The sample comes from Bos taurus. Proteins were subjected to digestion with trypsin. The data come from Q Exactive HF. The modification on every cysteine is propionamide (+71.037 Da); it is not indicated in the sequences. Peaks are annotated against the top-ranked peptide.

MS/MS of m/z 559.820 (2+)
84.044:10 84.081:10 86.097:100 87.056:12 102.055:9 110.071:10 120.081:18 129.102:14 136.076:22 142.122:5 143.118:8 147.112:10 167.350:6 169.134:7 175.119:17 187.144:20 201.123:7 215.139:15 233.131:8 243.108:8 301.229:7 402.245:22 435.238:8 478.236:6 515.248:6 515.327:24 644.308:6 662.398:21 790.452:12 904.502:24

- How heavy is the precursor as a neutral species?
  The value is 1117.625 Da, the product of (m/z − 1.00728) and 2.

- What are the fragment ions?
  * 175.12 = y1
* 402.25 = y4
* 515.33 = y5
* 662.40 = y6
* 790.45 = y7
* 904.50 = y8
* 215.14 = b2
* 187.14 = a2
* 243.11 = internal NQ
* 84.04 = immonium Q-NH3
* 86.10 = immonium L/I
* 87.06 = immonium N
* 120.08 = immonium F

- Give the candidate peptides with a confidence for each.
  1. LTNQFLGGLR 99%